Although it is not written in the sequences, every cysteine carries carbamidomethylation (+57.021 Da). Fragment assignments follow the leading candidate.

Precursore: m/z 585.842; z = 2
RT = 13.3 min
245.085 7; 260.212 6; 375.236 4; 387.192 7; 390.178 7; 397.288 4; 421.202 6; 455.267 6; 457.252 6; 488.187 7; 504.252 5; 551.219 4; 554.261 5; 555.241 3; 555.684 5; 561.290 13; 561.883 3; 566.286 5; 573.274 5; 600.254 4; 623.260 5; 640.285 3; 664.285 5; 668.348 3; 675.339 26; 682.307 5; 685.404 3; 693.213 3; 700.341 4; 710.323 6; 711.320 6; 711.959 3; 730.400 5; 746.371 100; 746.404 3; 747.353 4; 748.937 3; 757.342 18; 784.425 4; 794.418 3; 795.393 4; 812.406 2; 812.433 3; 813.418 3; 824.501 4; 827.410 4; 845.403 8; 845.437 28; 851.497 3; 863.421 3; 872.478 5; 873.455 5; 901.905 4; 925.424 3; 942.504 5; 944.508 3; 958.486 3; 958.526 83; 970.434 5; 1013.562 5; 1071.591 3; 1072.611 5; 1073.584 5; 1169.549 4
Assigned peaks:
561.290: y5
675.339: y6 +N
746.371: y7 +A
845.437: y8 +V
958.526: y9 +L
1071.591: y10 +L
Proposed sequence: VLLVANGEDIK, 0.99
Mods: none; Elemental formula: C52H91N13O17; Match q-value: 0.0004; Order not shown by the fragments: G7-K11

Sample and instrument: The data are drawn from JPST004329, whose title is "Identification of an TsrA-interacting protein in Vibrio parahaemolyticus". The sample: organism: Vibrio parahaemolyticus; strain: RIMD2210633. The proteins had been digested by trypsin.